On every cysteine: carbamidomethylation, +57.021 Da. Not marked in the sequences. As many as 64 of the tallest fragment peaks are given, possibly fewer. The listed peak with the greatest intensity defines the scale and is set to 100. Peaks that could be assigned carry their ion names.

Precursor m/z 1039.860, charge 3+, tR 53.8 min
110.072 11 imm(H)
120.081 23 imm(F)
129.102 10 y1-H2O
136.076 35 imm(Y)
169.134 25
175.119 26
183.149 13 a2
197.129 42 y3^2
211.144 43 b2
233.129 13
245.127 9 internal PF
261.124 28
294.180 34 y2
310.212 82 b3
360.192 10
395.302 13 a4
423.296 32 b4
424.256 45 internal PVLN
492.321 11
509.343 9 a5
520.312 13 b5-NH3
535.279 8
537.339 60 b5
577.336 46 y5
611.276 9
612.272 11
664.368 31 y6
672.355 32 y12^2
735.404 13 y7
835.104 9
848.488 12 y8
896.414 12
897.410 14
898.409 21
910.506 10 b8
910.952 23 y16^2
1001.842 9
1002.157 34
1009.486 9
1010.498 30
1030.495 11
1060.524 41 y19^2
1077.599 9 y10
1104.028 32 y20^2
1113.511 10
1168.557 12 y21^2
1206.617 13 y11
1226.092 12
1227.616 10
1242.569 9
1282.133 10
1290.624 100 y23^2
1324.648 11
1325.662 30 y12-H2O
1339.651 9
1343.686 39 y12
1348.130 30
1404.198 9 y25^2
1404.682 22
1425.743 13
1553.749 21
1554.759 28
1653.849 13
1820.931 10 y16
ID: IPVLNPFESPSDYSNLHEQTLASPSVFK isolated at M+1
Estimated confidence: 90%
Formula: C142H214N34O45 | Calculated monoisotopic mass: 3115.5502 Da | Cleavages seen: 17 of 27 | Protein: Protein aurora borealis (BORA, Q6PGQ7) | Protein positions: 19-46 | Observed mass: 3116.558 Da (M+1 peak) | Residues the ladder does not order: I1-P2, P6-F7, P10-D12, Y13-L16, Q19-T20, P24-S25, F27-K28

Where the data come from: Species: Homo sapiens. For digestion, trypsin was used. Fragmentation by HCD.